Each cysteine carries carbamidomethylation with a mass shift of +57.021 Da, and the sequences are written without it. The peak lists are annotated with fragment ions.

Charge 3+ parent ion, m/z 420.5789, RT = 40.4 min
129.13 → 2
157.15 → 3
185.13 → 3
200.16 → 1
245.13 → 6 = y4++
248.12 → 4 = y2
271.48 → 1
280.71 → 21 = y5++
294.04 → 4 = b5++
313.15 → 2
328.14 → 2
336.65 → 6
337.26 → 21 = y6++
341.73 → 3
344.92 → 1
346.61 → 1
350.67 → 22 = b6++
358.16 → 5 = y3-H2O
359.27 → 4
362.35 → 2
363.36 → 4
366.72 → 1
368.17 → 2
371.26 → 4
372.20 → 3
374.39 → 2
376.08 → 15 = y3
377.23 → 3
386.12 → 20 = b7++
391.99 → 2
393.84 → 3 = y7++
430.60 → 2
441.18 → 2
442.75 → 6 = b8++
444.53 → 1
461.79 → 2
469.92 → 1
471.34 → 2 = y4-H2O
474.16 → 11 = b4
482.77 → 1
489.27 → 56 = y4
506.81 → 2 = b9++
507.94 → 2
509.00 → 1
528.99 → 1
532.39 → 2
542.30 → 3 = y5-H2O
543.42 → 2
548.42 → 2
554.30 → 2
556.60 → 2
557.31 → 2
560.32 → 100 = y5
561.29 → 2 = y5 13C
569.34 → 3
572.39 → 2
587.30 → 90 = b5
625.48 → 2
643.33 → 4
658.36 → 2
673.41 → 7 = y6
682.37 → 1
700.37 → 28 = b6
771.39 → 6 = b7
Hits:
* KDTELLALQTK (confidence 65%)
* KESELLALQTK (confidence 25%)
The evidence is split between these peptides.
Measured neutral mass: 1258.715 Da

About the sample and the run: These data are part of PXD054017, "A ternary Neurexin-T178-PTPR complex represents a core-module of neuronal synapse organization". The study covers Mus musculus and Rattus norvegicus. Experimental condition: material: brain membrane fraction; treatment: affinity purification with anti-TAFA1; method: Orbitrap Elite, CID top10. The sample was digested using trypsin. The fragments were produced by CID. Fragment tolerance: 0.5 m/z.